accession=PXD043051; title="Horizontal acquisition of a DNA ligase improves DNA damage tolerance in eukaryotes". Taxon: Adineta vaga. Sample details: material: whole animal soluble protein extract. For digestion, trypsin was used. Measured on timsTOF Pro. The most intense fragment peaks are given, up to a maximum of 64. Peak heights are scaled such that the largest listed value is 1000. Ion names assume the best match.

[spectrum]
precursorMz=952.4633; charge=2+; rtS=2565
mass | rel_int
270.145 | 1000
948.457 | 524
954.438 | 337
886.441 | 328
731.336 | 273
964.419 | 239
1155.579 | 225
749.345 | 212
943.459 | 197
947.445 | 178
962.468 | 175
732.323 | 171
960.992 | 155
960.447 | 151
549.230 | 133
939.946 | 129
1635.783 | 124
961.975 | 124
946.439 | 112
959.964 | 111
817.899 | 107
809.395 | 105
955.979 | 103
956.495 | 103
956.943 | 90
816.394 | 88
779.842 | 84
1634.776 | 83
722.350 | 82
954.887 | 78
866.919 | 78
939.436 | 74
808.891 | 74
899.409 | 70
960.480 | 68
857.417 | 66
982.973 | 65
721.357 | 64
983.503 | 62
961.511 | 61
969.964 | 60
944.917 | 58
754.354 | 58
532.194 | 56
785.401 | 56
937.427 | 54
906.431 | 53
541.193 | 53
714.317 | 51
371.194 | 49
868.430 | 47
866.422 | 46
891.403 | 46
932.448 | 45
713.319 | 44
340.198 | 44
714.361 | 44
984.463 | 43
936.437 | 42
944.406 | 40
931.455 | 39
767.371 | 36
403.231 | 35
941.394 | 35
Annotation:
- y3+ +PPG, 270.145
- y4+ +T, 371.194
- y8+, 816.394
- y11+ +PNK, 1155.579
- b5+, 549.230
- b7+ +SL, 749.345
- b9+ +PN, 960.447
- b14++, 767.371
- b15+ +T, 1634.776
- b15++, 817.899
- b16++ +P, 866.422
- b7-H2O+, 731.336
- b7-NH3+, 732.323
- b15-H2O++, 808.891
- b15-NH3++, 809.395
- b16-H2O++, 857.417
- b17-NH3++, 906.431
- a7+, 721.357
- a9+, 932.448
- prec-H2O++, 943.459
- int. PNK, 340.198
- int. PNKPNY, 714.361
- b16++ M+1, 866.919
- b15+ M+1, 1635.783
Potential peptides: {"FGNTESLPNKPNYATPPG": "probable"}
Modifications: none; Calculated mass: 1902.9112 Da; Share of listed intensity explained: 45%; Measured neutral mass: 1902.912 Da; Cleavage: one end was not made by the enzyme; Stretches of unproven order: F1-E5, S6-L7, P8-N9, P11-A14, P17-G18